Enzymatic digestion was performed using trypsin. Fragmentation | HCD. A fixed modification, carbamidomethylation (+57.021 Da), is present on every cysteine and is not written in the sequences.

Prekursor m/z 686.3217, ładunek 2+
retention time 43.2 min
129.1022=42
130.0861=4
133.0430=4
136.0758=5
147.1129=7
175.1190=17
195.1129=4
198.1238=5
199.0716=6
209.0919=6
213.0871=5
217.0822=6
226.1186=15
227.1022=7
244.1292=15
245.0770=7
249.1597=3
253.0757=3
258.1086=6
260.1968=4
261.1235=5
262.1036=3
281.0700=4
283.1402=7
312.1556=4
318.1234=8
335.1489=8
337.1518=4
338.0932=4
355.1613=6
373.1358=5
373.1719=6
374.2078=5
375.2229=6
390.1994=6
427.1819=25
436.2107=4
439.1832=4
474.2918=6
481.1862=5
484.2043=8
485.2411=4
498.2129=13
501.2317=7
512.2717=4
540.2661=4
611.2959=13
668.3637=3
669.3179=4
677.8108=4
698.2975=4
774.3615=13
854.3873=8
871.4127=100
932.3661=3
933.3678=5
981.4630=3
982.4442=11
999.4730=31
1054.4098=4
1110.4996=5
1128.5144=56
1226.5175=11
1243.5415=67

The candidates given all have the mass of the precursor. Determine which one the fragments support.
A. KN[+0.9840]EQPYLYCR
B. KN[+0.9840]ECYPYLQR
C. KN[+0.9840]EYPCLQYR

A, namely KN[+0.9840]EQPYLYCR. Matched fragment ions of the b and y series: 13 for A, 6 for B and 6 for C.

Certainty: 99%
What each peak is: 871.4127: y6; 1243.5415: y9; 1128.5144: y8; 999.4730: y7; 175.1190: y1; 244.1292: b2; 226.1186: b2-H2O; 611.2959: y4; 774.3615: y5; 498.2129: y3; 1226.5175: y9-NH3; 982.4442: y7-NH3; 484.2043: b4-NH3; 335.1489: y2; 854.3873: y6-NH3; 318.1234: y2-NH3; 501.2317: b4; 227.1022: b2-NH3; 245.0770: N[+0.9840]E internal; 355.1613: b3-H2O; 373.1719: b3; 217.0822: N[+0.9840]E-CO internal; 258.1086: EQ internal; 373.1358: N[+0.9840]EQ internal; 374.2078: PYL internal; 481.1862: y3-NH3; 261.1235: PY internal; 136.0758: imm. Y; 1110.4996: y8-H2O; 436.2107: y6++; 133.0430: imm. C(cam); 677.8108: prec-NH3++